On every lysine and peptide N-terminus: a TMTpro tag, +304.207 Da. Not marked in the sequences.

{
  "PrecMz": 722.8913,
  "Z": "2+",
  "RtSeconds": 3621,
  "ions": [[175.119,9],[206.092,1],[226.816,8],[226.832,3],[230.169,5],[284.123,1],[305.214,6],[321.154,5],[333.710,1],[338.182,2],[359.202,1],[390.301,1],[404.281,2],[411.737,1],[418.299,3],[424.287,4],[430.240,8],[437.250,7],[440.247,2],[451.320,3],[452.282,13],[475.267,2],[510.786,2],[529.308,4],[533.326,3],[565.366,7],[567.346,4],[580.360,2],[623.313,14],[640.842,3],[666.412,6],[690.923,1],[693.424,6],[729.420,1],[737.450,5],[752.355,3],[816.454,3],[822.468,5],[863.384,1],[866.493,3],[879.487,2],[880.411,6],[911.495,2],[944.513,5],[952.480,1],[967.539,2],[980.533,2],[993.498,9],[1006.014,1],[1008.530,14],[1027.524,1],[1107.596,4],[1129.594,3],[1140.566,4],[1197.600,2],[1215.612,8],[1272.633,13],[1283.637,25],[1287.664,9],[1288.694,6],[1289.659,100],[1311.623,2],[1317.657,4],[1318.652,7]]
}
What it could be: {"FIQEGEVYR": "confident"}
Monoisotopic mass: 1443.7683 Da; Explained intensity: 30%; Backbone bonds with an ion: 8 of 8
Annotated peaks: 623.313 (y5+), 1008.530 (b6+), 452.282 (b1+), 993.498 (y8+), 175.119 (y1+), 437.250 (y3+), 565.366 (b2+), 693.424 (b3+), 880.411 (y7+), 305.214 (intact tag), 321.154 (y2-NH3+), 822.468 (b4+), 424.287 (a1+), 1107.596 (b7+), 752.355 (y6+), 338.182 (y2+), 879.487 (b5+), 980.533 (a6+), 863.384 (y7-NH3+)

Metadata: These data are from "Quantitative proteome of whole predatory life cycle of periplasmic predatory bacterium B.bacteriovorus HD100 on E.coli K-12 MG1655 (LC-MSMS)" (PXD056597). Derived from Bdellovibrio bacteriovorus HD100. The peptides result from digestion with trypsin. Instrument = Orbitrap Fusion Lumos.